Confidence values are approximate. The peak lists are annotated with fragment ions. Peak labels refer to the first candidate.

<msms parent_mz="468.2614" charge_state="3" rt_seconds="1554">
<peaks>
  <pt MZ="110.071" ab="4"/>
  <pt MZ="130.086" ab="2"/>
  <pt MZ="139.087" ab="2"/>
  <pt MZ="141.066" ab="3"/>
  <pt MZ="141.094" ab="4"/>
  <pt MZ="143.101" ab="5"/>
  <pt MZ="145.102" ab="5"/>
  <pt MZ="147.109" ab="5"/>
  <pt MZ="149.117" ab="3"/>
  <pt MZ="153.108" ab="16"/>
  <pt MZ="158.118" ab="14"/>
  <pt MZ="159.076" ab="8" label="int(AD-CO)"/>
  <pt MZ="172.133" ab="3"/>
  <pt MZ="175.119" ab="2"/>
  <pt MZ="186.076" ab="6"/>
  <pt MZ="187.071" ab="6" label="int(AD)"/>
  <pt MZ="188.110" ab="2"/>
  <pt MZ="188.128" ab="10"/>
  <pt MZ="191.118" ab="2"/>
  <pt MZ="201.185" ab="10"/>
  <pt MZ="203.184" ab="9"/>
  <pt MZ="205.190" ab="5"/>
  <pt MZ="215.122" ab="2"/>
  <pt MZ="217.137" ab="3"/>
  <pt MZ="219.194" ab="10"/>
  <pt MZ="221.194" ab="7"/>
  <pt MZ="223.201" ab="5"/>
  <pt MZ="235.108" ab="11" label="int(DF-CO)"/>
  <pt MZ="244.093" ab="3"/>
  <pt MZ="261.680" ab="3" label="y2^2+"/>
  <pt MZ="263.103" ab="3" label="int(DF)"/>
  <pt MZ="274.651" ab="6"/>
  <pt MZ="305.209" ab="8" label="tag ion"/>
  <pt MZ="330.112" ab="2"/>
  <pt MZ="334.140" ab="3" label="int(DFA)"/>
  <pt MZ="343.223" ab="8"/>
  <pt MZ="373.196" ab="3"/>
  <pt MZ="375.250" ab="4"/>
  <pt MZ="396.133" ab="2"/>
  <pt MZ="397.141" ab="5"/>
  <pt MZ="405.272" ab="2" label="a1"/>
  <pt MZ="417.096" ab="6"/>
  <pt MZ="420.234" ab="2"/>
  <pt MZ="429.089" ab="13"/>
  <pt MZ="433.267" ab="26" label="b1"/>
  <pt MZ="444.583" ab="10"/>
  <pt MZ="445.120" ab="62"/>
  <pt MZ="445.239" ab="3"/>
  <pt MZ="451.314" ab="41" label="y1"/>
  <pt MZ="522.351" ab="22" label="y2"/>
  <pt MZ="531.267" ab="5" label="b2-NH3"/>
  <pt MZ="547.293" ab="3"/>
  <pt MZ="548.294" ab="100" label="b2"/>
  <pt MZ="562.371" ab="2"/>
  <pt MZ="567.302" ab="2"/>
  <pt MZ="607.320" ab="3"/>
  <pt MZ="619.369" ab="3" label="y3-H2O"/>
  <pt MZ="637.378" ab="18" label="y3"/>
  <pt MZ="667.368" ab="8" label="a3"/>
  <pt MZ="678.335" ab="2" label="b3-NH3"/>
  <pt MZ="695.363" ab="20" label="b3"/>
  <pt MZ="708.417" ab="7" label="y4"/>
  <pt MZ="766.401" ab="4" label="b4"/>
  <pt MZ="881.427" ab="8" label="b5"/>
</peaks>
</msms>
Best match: [iTRAQ8plex]-QDFADAK[iTRAQ8plex]
Confidence: 0.99
Chemical formula: C48[13C]14H99N15[15N]2O19
Share of listed intensity explained: 53%
Bonds covered: 6 of 6

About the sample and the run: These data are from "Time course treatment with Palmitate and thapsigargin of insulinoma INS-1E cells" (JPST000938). Sample organism: Rattus rattus. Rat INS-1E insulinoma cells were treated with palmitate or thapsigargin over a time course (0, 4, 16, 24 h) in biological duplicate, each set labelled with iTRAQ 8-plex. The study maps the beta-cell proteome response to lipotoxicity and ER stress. The protease used was trypsin. Instrument = LTQ Orbitrap Velos; fragmentation = HCD.